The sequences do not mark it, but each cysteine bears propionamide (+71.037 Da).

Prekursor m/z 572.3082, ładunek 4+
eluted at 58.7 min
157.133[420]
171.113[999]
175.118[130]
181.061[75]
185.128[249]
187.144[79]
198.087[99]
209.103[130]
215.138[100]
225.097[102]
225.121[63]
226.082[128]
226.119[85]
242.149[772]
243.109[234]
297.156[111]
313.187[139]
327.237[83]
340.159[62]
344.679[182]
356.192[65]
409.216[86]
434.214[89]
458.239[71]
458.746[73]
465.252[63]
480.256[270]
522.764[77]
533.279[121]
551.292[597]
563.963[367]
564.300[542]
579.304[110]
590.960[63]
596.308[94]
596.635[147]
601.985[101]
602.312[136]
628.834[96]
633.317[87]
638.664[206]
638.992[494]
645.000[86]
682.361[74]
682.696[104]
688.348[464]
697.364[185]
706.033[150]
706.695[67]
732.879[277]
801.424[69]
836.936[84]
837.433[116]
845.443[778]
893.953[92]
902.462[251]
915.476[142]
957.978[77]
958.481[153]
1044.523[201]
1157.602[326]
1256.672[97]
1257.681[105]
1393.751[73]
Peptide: AVALQNPQAHVIENLHAAAYR
Chance of being right: 99%
Other candidates: none in contention
Modified residues: none | Molecular formula: C101H160N32O29 | Calculated mass: 2285.2029 Da | Bonds covered: 16 of 20 | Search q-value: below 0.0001 | Protein: Cytochrome b-c1 complex subunit 2, mitochondrial (UQCRC2, P23004) | Residues: 163-183 | Protein's organism: Bos taurus
Assignments:
y1 +R	175.118
y3 +AY	409.216
y4 +A	480.256
y5 +A	551.292
y6 +H	688.348
y6²⁺	344.679
y7 +L	801.424
y8 +N	915.476
y8²⁺	458.239
y9 +E	1044.523
y9²⁺	522.764
y10 +I	1157.602
y10²⁺	579.304
y11 +V	1256.672
y11²⁺	628.834
y12 +H	1393.751
y12²⁺	697.364
y12³⁺	465.252
y13²⁺ +A	732.879
y15²⁺ +PQ	845.443
y15³⁺	563.963
y16²⁺ +N	902.462
y16³⁺	601.985
y18³⁺ +LQ	682.361
y19³⁺ +A	706.033
b2 +AV	171.113
b3 +A	242.149
y15-NH3²⁺	836.936
y16-NH3²⁺	893.953
y17-NH3²⁺	957.978
int(AL-CO)	157.133
int(AL)	185.128
int(AH)	209.103
int(PQ)	226.119
int(QN)	243.109
int(PQA)	297.156
int(ALQ)	313.187
int(QNP)	340.159
int(LQN)	356.192
int(PQAH)	434.214
int(PQAHV)	533.279
y15³⁺ M+1	564.300
y18³⁺ M+1	682.696
y15-NH3²⁺ M+1	837.433
y17-NH3²⁺ M+1	958.481
y11 M+1	1257.681

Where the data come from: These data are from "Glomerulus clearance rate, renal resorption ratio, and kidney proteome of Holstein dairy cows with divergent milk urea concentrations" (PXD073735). Biological source: Bos taurus. Conditions of this sample: strain: German Holstein; material: kidney cortex and medulla; medium: total mixed ration, 15% crude protein. Digestion enzyme: trypsin. Spectra from Q Exactive HF.